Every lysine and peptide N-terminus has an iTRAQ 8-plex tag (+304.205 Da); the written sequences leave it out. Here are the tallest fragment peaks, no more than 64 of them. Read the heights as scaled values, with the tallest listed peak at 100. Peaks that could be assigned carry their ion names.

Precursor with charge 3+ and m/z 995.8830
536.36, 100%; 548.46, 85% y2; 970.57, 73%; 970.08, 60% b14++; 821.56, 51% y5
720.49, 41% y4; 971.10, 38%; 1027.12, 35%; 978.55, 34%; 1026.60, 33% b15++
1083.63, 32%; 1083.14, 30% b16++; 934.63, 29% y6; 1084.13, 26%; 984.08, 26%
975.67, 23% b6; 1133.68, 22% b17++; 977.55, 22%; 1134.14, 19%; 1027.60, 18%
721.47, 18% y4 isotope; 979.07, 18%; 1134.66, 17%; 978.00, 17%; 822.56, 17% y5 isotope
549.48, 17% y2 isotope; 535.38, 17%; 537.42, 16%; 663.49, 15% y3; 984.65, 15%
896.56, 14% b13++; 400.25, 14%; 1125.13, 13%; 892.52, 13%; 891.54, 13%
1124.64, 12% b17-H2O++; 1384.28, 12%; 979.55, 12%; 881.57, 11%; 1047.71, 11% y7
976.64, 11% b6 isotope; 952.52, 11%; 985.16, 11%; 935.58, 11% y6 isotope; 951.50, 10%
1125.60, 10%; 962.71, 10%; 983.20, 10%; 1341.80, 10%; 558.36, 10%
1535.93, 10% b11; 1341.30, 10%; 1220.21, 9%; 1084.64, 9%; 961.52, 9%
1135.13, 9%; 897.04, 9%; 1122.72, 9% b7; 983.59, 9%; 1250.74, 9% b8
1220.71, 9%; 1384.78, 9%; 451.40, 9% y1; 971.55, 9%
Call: ILETDVFQGDIQQFLITGDPK, 99%
PTMs: only the fixed ones
Molecular formula: C122[13C]14H217N31[15N]2O41
Calculated monoisotopic mass: 2984.6320 Da
Taxon: Rattus norvegicus

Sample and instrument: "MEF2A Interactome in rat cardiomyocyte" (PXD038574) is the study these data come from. Species sampled: Rattus norvegicus. Conditions of this sample: strain: Sprague Dawley; material: primary neonatal cardiomyocytes; treatment: anti-Flag immunoprecipitation; medium: DMEM/F12 with 10% fetal bovine serum; mixed conditions: 3 Flag-MEF2A transfected and 3 non-transfected control IPs. The digest was prepared with trypsin. Fragmentation by CID; spectra measured on Orbitrap Fusion. The fragment scans are low resolution (about ±0.5 m/z).